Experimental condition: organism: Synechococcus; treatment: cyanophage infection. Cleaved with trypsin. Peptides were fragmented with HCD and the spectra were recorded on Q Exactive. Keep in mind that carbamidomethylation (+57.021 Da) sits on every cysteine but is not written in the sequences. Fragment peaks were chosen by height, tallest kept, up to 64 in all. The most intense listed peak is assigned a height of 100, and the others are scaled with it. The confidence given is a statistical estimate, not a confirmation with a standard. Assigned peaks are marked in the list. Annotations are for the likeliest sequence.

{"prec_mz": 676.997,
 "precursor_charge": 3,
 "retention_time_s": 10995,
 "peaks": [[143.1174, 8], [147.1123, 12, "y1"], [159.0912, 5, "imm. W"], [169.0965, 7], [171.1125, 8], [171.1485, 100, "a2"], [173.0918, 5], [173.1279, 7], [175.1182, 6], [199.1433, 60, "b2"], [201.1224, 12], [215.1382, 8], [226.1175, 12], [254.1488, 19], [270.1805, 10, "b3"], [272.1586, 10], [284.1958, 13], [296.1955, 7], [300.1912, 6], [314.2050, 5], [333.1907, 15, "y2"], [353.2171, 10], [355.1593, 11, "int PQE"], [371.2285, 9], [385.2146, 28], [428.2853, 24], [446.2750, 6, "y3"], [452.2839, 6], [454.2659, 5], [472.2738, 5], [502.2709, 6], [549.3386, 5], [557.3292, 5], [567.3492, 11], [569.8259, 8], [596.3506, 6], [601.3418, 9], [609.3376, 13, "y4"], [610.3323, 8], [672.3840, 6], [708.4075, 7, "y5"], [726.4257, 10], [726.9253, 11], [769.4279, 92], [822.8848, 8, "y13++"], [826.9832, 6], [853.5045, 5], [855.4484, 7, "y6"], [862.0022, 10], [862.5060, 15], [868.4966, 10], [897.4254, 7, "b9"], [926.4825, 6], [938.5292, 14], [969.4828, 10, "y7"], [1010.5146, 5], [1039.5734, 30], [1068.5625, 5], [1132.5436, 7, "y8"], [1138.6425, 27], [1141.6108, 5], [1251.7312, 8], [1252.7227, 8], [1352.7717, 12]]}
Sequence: VVADPQESAYNM[Oxidation]VYLWK [high, 99%]
Chemical formula: C93H137N21O28S
Observed mass: 2027.969 Da